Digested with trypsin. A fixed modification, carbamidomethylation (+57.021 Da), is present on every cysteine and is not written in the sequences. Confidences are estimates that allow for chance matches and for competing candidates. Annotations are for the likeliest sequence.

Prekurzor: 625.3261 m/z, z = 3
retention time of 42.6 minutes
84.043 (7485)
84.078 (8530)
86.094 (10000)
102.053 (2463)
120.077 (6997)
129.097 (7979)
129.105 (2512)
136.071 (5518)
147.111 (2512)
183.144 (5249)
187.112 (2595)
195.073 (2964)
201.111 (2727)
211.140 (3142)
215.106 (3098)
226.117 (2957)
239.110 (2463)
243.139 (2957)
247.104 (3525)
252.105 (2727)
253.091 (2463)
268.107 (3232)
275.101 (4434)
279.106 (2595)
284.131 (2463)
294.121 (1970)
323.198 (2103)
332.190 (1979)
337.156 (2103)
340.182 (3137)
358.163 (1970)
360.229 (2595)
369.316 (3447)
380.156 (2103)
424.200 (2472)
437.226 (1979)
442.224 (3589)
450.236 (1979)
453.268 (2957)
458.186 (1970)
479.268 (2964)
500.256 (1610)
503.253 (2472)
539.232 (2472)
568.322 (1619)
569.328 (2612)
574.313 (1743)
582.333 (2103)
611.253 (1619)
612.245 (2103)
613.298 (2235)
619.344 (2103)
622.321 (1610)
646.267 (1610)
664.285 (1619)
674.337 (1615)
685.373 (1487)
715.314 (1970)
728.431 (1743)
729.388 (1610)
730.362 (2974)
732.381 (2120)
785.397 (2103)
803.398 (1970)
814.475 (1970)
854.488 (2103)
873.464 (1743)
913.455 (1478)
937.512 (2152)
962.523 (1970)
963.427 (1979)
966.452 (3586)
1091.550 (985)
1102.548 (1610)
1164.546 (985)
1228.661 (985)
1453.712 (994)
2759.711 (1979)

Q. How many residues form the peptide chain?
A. Length: 15 residues.

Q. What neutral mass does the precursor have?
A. 1872.956 Da, obtained as 3 × (m/z − 1.00728).

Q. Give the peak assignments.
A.
  147.111 y(1)+
  332.190 y(3)+
  479.268 y(4)+
  854.488 y(7)+
  243.139 b(2)+
  453.268 b(4)+
  582.333 b(5)+
  873.464 b(7)+
  437.226 b(7)++
  129.105 y(1)-H2O+
  937.512 y(8)-CH4SO+
  226.117 b(2)-NH3+
  84.043 imm(E-H2O)
  84.078 imm(K-NH3)
  86.094 imm(L/I)
  102.053 imm(E)

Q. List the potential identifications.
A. NKPIEYQM[Oxidation]YLVFANK (prob. 99%)

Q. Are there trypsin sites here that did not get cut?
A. Zero.

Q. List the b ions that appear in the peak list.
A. b2, b4, b5 and b7.